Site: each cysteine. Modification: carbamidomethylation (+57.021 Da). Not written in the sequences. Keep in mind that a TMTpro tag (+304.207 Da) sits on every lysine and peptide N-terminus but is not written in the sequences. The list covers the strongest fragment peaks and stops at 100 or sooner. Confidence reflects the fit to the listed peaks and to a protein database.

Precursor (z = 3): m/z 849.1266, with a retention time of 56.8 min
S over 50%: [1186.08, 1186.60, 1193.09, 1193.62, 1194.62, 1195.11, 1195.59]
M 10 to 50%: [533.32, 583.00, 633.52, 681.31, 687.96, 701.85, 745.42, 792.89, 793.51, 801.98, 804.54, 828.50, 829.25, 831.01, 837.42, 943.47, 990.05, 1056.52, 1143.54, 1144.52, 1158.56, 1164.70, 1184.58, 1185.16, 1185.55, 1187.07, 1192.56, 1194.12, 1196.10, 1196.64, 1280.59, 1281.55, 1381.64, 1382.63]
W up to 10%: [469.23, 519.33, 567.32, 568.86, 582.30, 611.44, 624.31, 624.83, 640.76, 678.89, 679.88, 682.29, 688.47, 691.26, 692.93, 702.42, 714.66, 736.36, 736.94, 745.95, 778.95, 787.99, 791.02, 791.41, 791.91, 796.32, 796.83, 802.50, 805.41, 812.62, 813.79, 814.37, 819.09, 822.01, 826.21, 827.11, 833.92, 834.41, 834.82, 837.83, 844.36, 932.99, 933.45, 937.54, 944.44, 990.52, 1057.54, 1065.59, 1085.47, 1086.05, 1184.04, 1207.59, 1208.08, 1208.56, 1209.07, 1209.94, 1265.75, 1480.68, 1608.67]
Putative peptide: AKEQVTHSLVYNYNDR [confident]
Mods: only the fixed ones; Theoretical neutral mass: 2544.3582 Da; Precursor error: -0.1 ppm; Bond coverage: 12 of 15; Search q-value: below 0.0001; Protein: Large ribosomal subunit protein bL20 (rplT, A0ABY3WWE1); Neutral mass: 2544.358 Da; Order not shown by the fragments: K2-E3, Y13-D15
Matched peaks: 469.23 b3^2 | 533.32 b4^2 | 567.32 y4 | 583.00 b5^2 | 633.52 b6^2 | 640.76 y10^2 | 681.31 y5 | 691.26 y11^2 | 701.85 b7^2 | 745.42 b8^2 | 801.98 b9^2 | 844.36 y6 | 932.99 b11^2 | 937.54 b3 | 943.47 y7 | 944.44 y7 M+1 | 990.05 b12^2 | 1056.52 y8 | 1057.54 y8 M+1 | 1065.59 b4 | 1085.47 y15^2 | 1143.54 y9 | 1144.52 y9 M+1 | 1164.70 b5 | 1186.08 b15^2 | 1265.75 b6 | 1280.59 y10 | 1281.55 y10 M+1 | 1381.64 y11 | 1382.63 y11 M+1 | 1480.68 y12

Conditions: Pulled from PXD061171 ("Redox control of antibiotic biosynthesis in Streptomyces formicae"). The biological material was derived from Streptomyces formicae. Experimental condition: material: whole-cell biomass; medium: SFM agar; time: 5 days growth. Digestion was done with trypsin. Note that the data were acquired on Orbitrap Eclipse with CID fragmentation. Fragment tolerance: 0.5 m/z.